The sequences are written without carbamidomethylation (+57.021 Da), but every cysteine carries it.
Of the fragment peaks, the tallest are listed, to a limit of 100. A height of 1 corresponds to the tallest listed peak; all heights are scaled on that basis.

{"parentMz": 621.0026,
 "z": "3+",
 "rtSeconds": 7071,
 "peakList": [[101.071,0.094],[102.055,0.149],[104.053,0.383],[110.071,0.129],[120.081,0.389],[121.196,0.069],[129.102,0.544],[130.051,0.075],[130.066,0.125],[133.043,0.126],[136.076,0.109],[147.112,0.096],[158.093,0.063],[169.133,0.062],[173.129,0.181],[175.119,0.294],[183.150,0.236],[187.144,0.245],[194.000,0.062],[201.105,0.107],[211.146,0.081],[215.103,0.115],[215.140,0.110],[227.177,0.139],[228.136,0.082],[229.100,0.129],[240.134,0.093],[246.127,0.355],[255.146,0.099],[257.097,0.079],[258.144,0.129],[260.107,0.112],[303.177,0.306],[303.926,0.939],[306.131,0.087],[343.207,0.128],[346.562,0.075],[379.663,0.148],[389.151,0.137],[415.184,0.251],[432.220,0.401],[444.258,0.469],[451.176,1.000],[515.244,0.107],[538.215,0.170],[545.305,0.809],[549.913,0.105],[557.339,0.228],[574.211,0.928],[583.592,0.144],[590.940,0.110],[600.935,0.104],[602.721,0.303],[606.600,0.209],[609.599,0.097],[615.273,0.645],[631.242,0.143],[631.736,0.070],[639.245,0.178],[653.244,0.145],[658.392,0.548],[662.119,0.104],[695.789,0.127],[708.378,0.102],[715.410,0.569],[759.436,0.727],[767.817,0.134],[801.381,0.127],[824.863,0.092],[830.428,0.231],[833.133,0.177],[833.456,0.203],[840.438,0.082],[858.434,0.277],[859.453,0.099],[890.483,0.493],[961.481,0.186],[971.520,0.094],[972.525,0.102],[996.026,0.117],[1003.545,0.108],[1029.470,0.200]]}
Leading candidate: EKVLMQELMTLIEQR
Match probability: 99%
PTMs: none; Elemental formula: C80H141N21O25S2; Error: +0.6 ppm; Backbone bonds with an ion: 9 of 14; Protein: MICAL-like protein 1 (Micall1, Q8BGT6); Precursor neutral mass: 1859.986 Da; Residues the ladder does not order: E1-K2, V3-E7
Peak identities: immonium Q 101.071, a1 102.055, immonium M 104.053, y1-NH3 158.093, y1 175.119, b2-H2O 240.134, b2 258.144, y2 303.177, MQE internal 389.151, y3 432.220, y4 545.305, y5 658.392, y6 759.436, b7-H2O 840.438, b7 858.434, y7 890.483, b8 971.520, b8 iso1 972.525, y8 1003.545

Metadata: Organism of origin: Mus musculus. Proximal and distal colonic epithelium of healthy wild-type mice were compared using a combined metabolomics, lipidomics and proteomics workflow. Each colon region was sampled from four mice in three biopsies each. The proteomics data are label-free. Conditions of this sample: genotype: wild type; health: healthy. The digesting enzyme was trypsin. The fragmentation method was HCD, and the measurements were made on Q Exactive HF-X.